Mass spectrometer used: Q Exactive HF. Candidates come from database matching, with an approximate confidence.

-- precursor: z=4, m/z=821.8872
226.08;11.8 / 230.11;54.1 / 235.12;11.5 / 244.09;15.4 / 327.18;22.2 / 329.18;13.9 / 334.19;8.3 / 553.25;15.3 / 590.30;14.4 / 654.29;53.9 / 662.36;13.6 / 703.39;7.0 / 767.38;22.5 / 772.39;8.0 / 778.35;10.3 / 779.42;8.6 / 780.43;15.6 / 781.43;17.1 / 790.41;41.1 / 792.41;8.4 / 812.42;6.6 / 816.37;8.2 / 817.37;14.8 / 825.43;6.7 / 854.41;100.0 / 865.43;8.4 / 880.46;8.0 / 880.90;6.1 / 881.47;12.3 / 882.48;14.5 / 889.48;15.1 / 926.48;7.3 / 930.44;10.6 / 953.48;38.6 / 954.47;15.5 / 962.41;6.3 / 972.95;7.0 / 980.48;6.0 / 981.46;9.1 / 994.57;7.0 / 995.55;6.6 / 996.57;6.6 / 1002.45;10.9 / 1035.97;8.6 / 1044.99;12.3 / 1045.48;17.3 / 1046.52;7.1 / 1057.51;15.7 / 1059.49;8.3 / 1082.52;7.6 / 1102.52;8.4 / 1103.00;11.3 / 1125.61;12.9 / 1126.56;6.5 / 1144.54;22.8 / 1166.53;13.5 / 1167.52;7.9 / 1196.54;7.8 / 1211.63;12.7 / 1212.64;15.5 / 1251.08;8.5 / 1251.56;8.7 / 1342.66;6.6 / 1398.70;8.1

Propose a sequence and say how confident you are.
TQVPHVYTMSPTKEEMTQNEVSITC(+57.02)M(+15.99)VK (confidence 99%)

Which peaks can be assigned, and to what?
226.08	internal NE-H2O
230.11	b2+
235.12	internal PH
244.09	internal NE
329.18	b3+
334.19	internal VPH
553.25	y4+
590.30	y5-CH4SO+
654.29	y5+
662.36	b6+
703.39	y6-CH4SO+
767.38	y6+
790.41	y7-CH4SO+
825.43	b7+
854.41	y7+
889.48	y8-CH4SO+
926.48	b8+
930.44	b16++
953.48	y8+
954.47	y8+ iso1
1035.97	b18-H2O++
1044.99	b18++
1045.48	b18++ iso1
1057.51	b9+
1082.52	y9+
1144.54	b10+
1166.53	b20++
1251.08	b22-NH3++
1251.56	b22-NH3++ iso1
1342.66	b12+

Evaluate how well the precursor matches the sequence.
Expected m/z 821.8881; deviation -1.1 ppm.

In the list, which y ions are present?
y4, y5, y6, y7, y8 and y9.